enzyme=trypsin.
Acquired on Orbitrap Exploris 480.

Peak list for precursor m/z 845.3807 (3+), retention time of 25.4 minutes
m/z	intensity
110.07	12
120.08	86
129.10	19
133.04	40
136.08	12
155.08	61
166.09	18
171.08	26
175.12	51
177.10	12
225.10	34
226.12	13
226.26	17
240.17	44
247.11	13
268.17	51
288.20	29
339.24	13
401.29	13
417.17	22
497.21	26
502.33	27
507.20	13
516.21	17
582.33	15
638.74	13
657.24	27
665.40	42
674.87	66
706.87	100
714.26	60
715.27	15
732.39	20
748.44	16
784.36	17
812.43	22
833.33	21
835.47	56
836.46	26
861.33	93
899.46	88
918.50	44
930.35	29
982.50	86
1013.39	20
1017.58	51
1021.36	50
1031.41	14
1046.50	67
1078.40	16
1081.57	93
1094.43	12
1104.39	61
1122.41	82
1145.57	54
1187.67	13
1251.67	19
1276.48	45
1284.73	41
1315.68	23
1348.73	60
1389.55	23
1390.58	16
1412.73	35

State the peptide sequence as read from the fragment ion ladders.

Given a precursor m/z of 845.3807 and a charge of 3+, the neutral mass equals 2533.120 Da.

Here is the y series, read from the C-terminus and starting from water plus a proton (19.018):
y1 175.12: +156.10 = R
y2 288.20: +113.08 = L/I
y3 401.29: +113.09 = L/I
y4 502.33: +101.04 = T
y5 665.40: +163.07 = Y
y6 812.43: +147.03 = M(+15.99)
y7 899.46: +87.03 = S
y8 1046.50: +147.04 = M(+15.99)
y9 1145.57: +99.07 = V
y11 1315.68: +170.11 = a gap, perhaps A + V, or G + L/I
y12 1412.73: +97.05 = P
Difference between MH+ and the last y ion: 1121.40 = an unresolved gap

b ions in order from the N-terminus, measured from a proton (1.007):
b2 225.10: +224.09 = a gap, perhaps H + S
b ion 497.21: +272.11 = an unresolved gap
b ion 657.24: +160.03 = C(+57.02)
b ion 714.26: +57.02 = G
b ion 861.33: +147.07 = F
b ion 1021.36: +160.03 = C(+57.02)
b ion 1122.41: +101.05 = T
b ion 1276.48: +154.07 = a gap, perhaps G + P
b ion 1389.55: +113.07 = L/I

b 1276.48 plus y 1315.68 differs from the neutral mass plus two protons by 57.03 = G

So far the sequence reads (224.09 Da)(272.11 Da)C(+57.02)GFC(+57.02)TPGLVM(+15.99)SM(+15.99)YTLLR, with masses in place of the unread parts. Each L may be isoleucine.

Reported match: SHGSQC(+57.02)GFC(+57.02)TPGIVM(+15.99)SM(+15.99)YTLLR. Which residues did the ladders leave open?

224.09: SH, 224.091 by calculation
272.11: GSQ, 272.112 by calculation
Peptide mass: 2533.122 Da (calculated).

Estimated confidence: firm, 99%
Fragment matches:
y1 175.12
y2 288.20
y3 401.29
y4 502.33
y5 665.40
y6 812.43
y7 899.46
y8 1046.50
y9 1145.57
y11 1315.68
y12 1412.73
y12++ 706.87
b2 225.10
b5 497.21
b6 657.24
b7 714.26
b8 861.33
b9 1021.36
b10 1122.41
b12 1276.48
b12++ 638.74
b13 1389.55
y6-CH4SO 748.44
y7-CH4SO 835.47
y8-CH4SO 982.50
y9-CH4SO 1081.57
y11-CH4SO 1251.67
y12-CH4SO 1348.73
y12-CH4SO++ 674.87
b10-H2O 1104.39
a8 833.33
internal PG 155.08
internal VM(+15.99) 247.11
internal PGI 268.17
Imm-H 110.07
Imm-F 120.08
Imm-C(cam) 133.04
Imm-Y 136.08